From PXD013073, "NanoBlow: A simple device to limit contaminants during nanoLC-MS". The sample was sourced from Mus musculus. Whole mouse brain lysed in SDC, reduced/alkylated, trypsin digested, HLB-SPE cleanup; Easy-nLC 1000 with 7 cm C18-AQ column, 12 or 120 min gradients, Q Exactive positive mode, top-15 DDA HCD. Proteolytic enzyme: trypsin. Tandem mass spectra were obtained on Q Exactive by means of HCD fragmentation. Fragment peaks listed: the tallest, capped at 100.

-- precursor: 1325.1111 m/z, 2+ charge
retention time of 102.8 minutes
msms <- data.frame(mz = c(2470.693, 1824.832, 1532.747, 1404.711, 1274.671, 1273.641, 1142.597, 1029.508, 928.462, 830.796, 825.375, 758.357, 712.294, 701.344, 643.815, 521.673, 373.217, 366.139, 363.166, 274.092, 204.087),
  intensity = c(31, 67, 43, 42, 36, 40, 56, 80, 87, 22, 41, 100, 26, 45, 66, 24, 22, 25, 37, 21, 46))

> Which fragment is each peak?
373.217 = y3 | 701.344 = y6 | 758.357 = y7 | 928.462 = y9 | 1029.508 = y10 | 1142.597 = y11 | 1273.641 = y12 | 1532.747 = y14 | 1824.832 = y16 | 363.166 = b3 | 712.294 = b6 | 825.375 = b7

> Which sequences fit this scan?
SFQYADIYEQMMLTGLGPAC(cam)PTR 99%

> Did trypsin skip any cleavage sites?
The peptide contains none.

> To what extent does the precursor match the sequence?
Error in ppm: +0.1 (calculated m/z 1325.1109).

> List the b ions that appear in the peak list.
b3, b6 and b7.

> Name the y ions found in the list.
y3, y6, y7, y9, y10, y11, y12, y14 and y16.